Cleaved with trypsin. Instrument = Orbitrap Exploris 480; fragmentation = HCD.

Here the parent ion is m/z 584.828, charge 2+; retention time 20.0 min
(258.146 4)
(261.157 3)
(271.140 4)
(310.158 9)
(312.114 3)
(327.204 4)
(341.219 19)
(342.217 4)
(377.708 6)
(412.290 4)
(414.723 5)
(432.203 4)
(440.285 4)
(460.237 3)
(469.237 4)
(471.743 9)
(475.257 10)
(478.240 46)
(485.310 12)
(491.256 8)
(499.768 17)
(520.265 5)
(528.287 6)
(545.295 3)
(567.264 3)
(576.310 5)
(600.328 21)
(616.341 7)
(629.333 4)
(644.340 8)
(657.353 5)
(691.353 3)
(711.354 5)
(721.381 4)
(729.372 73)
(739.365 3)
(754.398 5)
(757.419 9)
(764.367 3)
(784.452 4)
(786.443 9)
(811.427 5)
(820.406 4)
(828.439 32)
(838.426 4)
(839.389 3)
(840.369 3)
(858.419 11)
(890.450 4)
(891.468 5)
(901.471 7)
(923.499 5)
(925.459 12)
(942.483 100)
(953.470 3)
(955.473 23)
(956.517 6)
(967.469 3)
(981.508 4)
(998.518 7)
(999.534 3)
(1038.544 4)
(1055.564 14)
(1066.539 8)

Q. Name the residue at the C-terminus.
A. The residue is arginine (R).

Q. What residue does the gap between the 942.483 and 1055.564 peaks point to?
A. That is a gap of 113.081, so it matches leucine or isoleucine (L/I) (residue mass 113.084).

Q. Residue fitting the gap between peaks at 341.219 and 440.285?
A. The difference is 99.066, which corresponds to valine (V), residue mass 99.068.

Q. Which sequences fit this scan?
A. ILNVEK[Biotin]AR
Conf.: probable

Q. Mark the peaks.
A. 600.328 y3, 729.372 y4, 828.439 y5, 414.723 y5²⁺, 942.483 y6, 471.743 y6²⁺, 1055.564 y7, 528.287 y7²⁺, 341.219 b3, 440.285 b4, 923.499 b6, 711.354 y4-H2O, 925.459 y6-NH3, 1038.544 y7-NH3, 412.290 a4, 576.310 parent-NH3²⁺, 327.204 internal LNV

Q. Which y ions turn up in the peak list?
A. y3, y4, y5, y6 and y7.

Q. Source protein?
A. DNA gyrase subunit B (gyrB, Q1DFM8), residues 462 to 469.